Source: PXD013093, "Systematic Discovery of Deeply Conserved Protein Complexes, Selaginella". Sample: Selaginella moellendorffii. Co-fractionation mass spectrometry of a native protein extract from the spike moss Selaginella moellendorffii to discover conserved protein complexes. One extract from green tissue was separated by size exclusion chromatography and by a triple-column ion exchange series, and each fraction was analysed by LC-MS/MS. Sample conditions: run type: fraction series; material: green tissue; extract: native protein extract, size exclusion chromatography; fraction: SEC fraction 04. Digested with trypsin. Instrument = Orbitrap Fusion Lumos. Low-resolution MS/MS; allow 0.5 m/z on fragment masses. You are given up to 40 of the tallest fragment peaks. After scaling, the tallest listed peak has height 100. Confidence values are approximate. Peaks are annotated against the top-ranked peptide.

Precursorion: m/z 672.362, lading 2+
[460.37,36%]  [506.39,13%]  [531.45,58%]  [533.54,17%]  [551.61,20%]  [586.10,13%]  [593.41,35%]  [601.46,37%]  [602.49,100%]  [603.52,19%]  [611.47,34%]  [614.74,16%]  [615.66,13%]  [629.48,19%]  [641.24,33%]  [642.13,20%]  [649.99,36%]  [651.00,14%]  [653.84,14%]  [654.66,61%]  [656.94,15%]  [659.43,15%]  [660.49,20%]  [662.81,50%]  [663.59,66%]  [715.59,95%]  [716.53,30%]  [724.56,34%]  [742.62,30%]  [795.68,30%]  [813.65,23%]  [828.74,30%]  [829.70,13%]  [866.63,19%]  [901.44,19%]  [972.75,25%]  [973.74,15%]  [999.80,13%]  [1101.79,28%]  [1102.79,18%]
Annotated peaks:
460.37	y(4)
531.45	y(5) +A
602.49	y(6) +A
715.59	y(7) +L
828.74	y(8) +I
972.75	y(10) +GS
1101.79	y(11) +E
551.61	y(11)++
629.48	b(6)
742.62	b(7) +L
813.65	b(8) +A
999.80	b(10) +AD
611.47	b(6)-H2O
724.56	b(7)-H2O
795.68	b(8)-H2O
866.63	b(9)-H2O
663.59	precursor-H2O++
603.52	y(6) isotope
716.53	y(7) isotope
829.70	y(8) isotope
973.74	y(10) isotope
1102.79	y(11) isotope
Proposed peptide: EIEGSILAADGLR (prob. 99%)
Modified residues: none
Explained intensity: 63%
Backbone bonds with an ion: 8 of 12
Precursor neutral mass: 1342.709 Da